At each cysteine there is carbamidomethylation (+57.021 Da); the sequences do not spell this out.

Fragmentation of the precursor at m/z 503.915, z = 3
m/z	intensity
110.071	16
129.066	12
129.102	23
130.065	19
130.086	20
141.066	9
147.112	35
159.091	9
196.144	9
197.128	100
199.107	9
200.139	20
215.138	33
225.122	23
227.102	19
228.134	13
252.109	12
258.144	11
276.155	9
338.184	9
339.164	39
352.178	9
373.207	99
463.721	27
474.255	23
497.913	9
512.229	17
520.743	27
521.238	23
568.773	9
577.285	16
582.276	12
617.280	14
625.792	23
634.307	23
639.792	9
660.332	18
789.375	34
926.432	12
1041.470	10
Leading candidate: Q(deam)LNLNHEWTPEK
Conf.: favoured
Also possible: QLNLN(deam)HEWTPEK (outside chance); QLNLNHEWTPEK at M+1 (outside chance)
Neutral mass: 1508.723 Da
Peaks accounted for, taking the likeliest candidate: y(3) = 373.207; b(3)-18 = 339.164; y(1) = 147.112; y(6) = 789.375; a(2) = 215.138; y(8)^2 = 520.743; y(7)^2 = 463.721; y(10)^2 = 634.307; y(10)-17^2 = 625.792; y(4) = 474.255; y(1)-18 = 129.102; b(2)-18 = 225.122; y(1)-17 = 130.086; int LN-28 = 200.139; int PE = 227.102; y(5) = 660.332; y(8)-17^2 = 512.229; imm(H) = 110.071; y(9)^2 = 577.285; int LN = 228.134; int NH = 252.109; y(7) = 926.432; y(2)-18 = 258.144; b(6)-18^2 = 352.178; y(2) = 276.155; imm(W) = 159.091; int TP = 199.107; precursor-18^3 = 497.913; y(9)-17^2 = 568.773

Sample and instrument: Sample from Homo sapiens. Proteins were subjected to digestion with trypsin. Fragmentation | HCD.